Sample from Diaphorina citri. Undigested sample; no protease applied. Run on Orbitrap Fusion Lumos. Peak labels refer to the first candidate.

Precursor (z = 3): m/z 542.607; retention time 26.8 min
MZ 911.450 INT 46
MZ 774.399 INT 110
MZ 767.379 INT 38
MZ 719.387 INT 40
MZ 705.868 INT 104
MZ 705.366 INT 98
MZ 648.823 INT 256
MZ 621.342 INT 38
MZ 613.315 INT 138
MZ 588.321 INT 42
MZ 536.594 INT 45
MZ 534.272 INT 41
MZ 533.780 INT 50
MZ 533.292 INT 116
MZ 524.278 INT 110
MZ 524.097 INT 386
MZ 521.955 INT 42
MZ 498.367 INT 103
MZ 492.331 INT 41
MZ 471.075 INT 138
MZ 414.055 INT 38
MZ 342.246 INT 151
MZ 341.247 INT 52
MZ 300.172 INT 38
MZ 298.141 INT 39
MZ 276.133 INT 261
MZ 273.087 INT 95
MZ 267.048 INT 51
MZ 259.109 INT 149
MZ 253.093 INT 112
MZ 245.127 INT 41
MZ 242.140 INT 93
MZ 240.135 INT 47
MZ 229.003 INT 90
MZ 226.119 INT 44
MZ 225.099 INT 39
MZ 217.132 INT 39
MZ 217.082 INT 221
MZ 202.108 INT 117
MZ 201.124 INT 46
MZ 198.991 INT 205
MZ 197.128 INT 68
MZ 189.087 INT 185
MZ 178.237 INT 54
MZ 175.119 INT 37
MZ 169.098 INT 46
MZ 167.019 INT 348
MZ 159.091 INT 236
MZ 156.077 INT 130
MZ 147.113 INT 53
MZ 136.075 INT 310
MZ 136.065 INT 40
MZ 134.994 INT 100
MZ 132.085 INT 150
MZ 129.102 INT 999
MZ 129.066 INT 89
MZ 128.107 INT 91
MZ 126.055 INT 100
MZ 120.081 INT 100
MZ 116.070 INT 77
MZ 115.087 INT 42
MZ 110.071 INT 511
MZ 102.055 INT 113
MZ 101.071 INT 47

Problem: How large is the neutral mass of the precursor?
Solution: Mass (neutral) 1624.799 Da, computed as (m/z − 1.00728) × 3.

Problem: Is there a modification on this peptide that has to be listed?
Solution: No modifications to list.

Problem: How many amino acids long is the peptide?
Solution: Number of residues: 14.

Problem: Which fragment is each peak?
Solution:
110.071,immonium H
136.075,immonium Y
648.823,y11(2+)
217.082,b2
189.087,a2
613.315,y10(2+)
102.055,immonium E
774.399,y6
705.868,y12(2+) M+1
705.366,y12(2+)
911.450,y7
536.594,precursor-18(3+)
588.321,y4
175.119,y1

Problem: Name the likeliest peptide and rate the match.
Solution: SEIASNIHADHLYR
Confidence in the match: 0.99